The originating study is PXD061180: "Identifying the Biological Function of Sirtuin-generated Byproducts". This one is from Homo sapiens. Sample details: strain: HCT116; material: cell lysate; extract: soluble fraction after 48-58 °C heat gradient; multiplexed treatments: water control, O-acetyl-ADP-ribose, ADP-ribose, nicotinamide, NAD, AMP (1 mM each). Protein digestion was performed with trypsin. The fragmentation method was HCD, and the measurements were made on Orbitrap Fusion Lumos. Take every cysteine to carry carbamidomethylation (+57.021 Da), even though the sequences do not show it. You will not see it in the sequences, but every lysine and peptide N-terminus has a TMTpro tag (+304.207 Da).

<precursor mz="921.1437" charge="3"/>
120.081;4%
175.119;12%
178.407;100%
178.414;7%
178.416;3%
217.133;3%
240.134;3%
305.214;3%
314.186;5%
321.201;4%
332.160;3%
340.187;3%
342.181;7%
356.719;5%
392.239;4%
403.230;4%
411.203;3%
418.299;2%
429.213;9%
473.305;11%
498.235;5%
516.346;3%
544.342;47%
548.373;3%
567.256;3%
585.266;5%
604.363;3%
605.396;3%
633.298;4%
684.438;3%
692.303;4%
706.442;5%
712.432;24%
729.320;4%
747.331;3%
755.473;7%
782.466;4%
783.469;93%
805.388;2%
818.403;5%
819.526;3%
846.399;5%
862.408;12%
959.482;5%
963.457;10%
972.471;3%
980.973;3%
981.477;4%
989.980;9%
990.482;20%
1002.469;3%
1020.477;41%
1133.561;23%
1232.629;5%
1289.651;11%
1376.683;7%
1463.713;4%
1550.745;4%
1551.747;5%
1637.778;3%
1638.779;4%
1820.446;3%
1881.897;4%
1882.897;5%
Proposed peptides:
  PAAPAAPPFSSSSGVLGTGLCELDR | 99%
Modified residues: only the fixed ones
Elemental formula: C114[13C]7H194N30[15N]2O39S
Calculated monoisotopic mass: 2760.4077 Da
Bonds covered: 19 of 24
Organism: Homo sapiens
Peaks accounted for: 783.47 [b6], 544.34 [b3], 1020.48 [y9], 712.43 [b5], 1133.56 [y10], 990.48 [y19 2+ iso1], 175.12 [y1], 862.41 [y7], 473.31 [b2], 1289.65 [y12], 963.46 [y8], 989.98 [y19 2+], 429.21 [int(PPFS)], 1376.68 [y13], 342.18 [int(PPF)], 755.47 [a6], 1882.90 [y18 iso1], 1551.75 [y15 iso1], 1232.63 [y11], 981.48 [y19-H2O 2+ iso1], 692.30 [y5], 1463.71 [y14], 1638.78 [y16 iso1], 1881.90 [y18], 120.08 [Imm-F], 403.23 [y3], 1550.75 [y15], 305.21 [cleaved tag], 332.16 [int(PFS)], 516.35 [a3], 980.97 [y19-H2O 2+], 684.44 [a5], 1637.78 [y16], 240.13 [int(AAP)], 1002.47 [y9-H2O], 805.39 [y6]